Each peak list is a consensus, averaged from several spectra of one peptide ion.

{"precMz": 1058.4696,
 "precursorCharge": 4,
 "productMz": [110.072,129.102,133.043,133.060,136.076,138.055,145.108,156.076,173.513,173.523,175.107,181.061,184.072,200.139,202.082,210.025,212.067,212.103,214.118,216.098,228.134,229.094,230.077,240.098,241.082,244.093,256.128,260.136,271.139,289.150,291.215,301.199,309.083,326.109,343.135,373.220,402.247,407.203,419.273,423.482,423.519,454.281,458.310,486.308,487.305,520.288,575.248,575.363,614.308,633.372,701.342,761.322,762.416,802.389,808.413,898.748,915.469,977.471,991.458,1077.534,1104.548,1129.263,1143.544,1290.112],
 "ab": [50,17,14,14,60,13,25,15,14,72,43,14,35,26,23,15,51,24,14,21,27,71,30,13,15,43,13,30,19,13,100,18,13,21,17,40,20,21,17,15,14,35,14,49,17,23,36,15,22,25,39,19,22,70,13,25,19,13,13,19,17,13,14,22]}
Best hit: [+144.1021]-DIIFENNSIC[+57.0215]NEDIDTHNNNNNDNNNNITSC[+57.0215]YK[+144.1021]
ID confidence: very likely, 90%
Modifications: an iTRAQ 4-plex tag on the N-terminus, carbamidomethylation on C10, carbamidomethylation on C31 and an iTRAQ 4-plex tag on K33
Chemical formula: C166[13C]6H264N52[15N]2O67S2
Peak labels: 291.215: y1, 454.281: y2, 614.308: y3, 701.342: y4, 802.389: y5, 915.469: y6, 260.136: b1, 373.220: b2, 486.308: b3, 633.372: b4, 762.416: b5, 1077.534: b8, 458.310: a3, 343.135: int. NNN, 110.072: imm H, 133.043: imm C(cam), 136.076: imm Y, 145.108: intact tag, 487.305: b3 isotope

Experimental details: The sample is from Plasmodium falciparum. Which fragmentation method? HCD.